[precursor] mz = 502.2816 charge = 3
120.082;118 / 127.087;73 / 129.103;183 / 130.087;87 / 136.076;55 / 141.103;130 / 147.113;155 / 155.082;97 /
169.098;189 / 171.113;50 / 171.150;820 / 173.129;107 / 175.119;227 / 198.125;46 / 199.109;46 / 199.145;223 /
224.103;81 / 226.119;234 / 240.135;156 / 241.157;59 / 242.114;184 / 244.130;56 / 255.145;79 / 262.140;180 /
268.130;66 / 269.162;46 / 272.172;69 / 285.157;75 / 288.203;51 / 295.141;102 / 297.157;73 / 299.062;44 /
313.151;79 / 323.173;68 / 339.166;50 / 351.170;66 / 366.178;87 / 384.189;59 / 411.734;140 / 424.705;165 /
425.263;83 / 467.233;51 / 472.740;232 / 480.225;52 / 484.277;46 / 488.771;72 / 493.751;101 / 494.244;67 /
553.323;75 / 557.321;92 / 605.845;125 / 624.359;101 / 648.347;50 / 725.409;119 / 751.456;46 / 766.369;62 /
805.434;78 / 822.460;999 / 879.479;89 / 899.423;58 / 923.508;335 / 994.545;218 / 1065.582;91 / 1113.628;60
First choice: VVSGPAATPTAQHLR (99%)
Molecular formula: C65H109N21O20; Calculated monoisotopic mass: 1503.8158 Da; Explained intensity: 63%; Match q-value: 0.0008; Protein match: Transcriptional coactivator YAP1 (YAP1, P46937)
Interpreted peaks: y7 822.460 | a2 171.150 | y8 923.508 | int(GPA) 226.119 | y1 175.119 | b2 199.145 | y9 994.545 | int(PA) 169.098 | int(SGP) 242.114 | int(PAA) 240.135 | y7++ 411.734 | int(PA-CO) 141.103 | y6 725.409 | y5 624.359 | int(GP) 155.082 | y10 1065.582 | y3 425.263 | int(SGP-H2O) 224.103 | int(SGPA) 313.151 | y7-NH3 805.434 | y4 553.323 | int(GP-CO) 127.087 | int(GPAA) 297.157 | y9-H2O++ 488.771 | int(VSG) 244.130 | y2 288.203 | int(TP-CO) 171.113 | int(PTAQHL) 648.347 | int(TP) 199.109

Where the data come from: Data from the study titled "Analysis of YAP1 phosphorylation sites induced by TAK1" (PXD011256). Material from Homo sapiens was analysed. Sample conditions: strain: HEK293T; material: cells; genotype: Flag-YAP with HA-TAK1 overexpression; extract: anti-Flag immunoprecipitate (YAP). Digest: trypsin. Instrument: LTQ Orbitrap Elite (fragmentation by HCD).